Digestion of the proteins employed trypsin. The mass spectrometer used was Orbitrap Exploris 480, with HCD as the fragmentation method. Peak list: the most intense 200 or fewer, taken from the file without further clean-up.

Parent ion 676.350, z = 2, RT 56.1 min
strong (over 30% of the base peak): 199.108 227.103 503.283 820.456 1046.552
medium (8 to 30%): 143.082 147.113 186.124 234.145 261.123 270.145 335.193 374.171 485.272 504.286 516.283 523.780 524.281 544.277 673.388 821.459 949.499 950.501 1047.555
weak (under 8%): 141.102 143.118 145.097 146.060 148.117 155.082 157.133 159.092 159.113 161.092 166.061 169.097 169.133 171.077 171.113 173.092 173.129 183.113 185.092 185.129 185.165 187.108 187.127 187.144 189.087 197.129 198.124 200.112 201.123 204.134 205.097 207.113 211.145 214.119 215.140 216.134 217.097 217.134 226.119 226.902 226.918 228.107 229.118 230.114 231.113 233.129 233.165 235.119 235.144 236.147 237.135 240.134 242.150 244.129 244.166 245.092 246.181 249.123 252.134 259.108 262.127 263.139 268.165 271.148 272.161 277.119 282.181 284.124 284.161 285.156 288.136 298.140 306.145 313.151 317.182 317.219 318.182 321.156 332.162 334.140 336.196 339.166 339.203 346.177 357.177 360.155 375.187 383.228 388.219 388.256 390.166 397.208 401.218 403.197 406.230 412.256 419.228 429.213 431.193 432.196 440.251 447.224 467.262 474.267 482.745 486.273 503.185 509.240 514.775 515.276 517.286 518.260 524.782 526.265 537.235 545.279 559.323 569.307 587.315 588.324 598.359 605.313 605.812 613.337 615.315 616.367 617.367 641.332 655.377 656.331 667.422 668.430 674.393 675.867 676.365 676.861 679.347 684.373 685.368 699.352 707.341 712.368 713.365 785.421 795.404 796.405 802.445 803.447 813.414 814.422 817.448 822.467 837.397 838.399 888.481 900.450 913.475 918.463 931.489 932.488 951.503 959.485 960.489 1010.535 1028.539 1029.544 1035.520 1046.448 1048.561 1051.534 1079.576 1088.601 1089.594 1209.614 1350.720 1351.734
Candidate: AAYPEFGLPATSK, confident
Mods: none; Calculated mass: 1350.6820 Da; Bond coverage: 11 of 12; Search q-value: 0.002; Measured neutral mass: 1350.685 Da; Cleavage: one end was not made by the enzyme; Order not shown by the fragments: none
Peak assignments: {"141.102": "internal PA-CO", "143.082": "b2", "143.118": "internal GL-CO", "145.097": "internal AT-CO", "147.113": "y1", "148.117": "y1 isotope", "155.082": "internal AT-H2O", "161.092": "internal TS-CO", "169.097": "internal PA", "171.077": "internal TS-H2O", "171.113": "internal GL", "173.092": "internal AT", "189.087": "internal TS", "199.108": "internal PE-CO", "200.112": "internal PE-CO isotope", "205.097": "internal FG", "211.145": "internal LP", "216.134": "y2-H2O", "227.103": "internal PE", "228.107": "internal PE isotope", "233.129": "internal YP-CO", "234.145": "y2", "249.123": "internal EF-CO", "252.134": "internal PAT-H2O", "259.108": "internal EF-H2O", "261.123": "internal YP", "262.127": "internal YP isotope", "268.165": "internal GLP", "270.145": "internal PAT", "271.148": "internal PAT isotope", "277.119": "internal EF", "282.181": "internal LPA", "288.136": "b3-H2O", "306.145": "b3", "317.182": "y3-H2O", "318.182": "internal FGL", "332.162": "internal AYP", "334.140": "internal EFG", "335.193": "y3", "336.196": "y3 isotope", "339.203": "internal GLPA", "357.177": "internal PATS", "374.171": "internal PEF", "383.228": "internal LPAT", "388.219": "y4-H2O", "390.166": "internal YPE", "403.197": "b4", "406.230": "y4", "431.193": "internal PEFG", "432.196": "internal PEFG isotope", "447.224": "internal EFGL", "485.272": "y5-H2O", "486.273": "y5-H2O isotope", "503.283": "y5", "504.286": "y5 isotope", "514.775": "y10-H2O++", "515.276": "y10-H2O++ isotope", "523.780": "y10++", "524.281": "y10++ isotope", "524.782": "y10++ 2nd isotope", "537.235": "internal YPEF", "544.277": "internal PEFGL", "545.279": "internal PEFGL isotope", "598.359": "y6-H2O", "605.313": "y11++", "605.812": "y11++ isotope", "616.367": "y6", "617.367": "y6 isotope", "641.332": "internal PEFGLP", "655.377": "y7-H2O", "673.388": "y7", "674.393": "y7 isotope", "802.445": "y8-H2O", "803.447": "y8-H2O isotope", "820.456": "y8", "821.459": "y8 isotope", "822.467": "y8 2nd isotope", "931.489": "y9-H2O", "932.488": "y9-H2O isotope", "949.499": "y9", "950.501": "y9 isotope", "951.503": "y9 2nd isotope", "1028.539": "y10-H2O", "1029.544": "y10-H2O isotope", "1046.552": "y10", "1047.555": "y10 isotope", "1048.561": "y10 2nd isotope", "1209.614": "y11"}